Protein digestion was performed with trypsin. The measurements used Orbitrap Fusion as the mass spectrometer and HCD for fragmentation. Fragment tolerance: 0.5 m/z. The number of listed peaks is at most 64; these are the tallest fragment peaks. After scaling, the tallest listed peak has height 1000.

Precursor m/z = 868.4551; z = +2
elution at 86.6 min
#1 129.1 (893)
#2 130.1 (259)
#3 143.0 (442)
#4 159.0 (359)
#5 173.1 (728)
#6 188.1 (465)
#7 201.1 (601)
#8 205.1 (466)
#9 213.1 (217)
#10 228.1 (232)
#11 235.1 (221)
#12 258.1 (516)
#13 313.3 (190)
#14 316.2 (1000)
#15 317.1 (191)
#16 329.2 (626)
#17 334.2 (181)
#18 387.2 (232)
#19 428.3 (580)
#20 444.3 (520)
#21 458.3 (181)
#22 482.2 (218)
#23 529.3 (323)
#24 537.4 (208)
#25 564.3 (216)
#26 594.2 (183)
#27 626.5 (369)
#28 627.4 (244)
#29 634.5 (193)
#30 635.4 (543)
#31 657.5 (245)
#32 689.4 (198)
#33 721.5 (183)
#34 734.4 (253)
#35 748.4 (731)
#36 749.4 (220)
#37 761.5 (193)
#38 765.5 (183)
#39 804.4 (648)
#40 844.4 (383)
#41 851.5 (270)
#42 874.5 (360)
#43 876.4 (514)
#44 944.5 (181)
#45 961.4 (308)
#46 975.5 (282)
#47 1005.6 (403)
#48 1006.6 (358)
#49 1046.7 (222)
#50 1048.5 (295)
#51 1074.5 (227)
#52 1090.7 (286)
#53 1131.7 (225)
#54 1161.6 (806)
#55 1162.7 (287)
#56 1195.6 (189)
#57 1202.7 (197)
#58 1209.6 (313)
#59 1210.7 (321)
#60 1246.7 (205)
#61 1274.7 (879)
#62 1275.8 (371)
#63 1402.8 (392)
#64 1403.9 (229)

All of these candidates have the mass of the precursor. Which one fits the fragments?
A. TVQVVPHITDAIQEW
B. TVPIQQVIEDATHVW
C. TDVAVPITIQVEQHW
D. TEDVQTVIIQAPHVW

Select A (TVQVVPHITDAIQEW). Matched b and y ions stand at 13 for A, 2 for B, 3 for C and 2 for D.

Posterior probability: 99%
Fragment annotation: imm W (159.0) | a2 (173.1) | b2 (201.1) | y1 (205.1) | b3 (329.2) | y2 (334.2) | b4 (428.3) | b7 or y6 (761.5) | b8 (874.5) | y8 (975.5) | b10 (1090.7) | b11 (1161.6) | b11 iso1 (1162.7) | y10 (1209.6) | b12 (1274.7) | b12 iso1 (1275.8) | b13 (1402.8) | b13 iso1 (1403.9)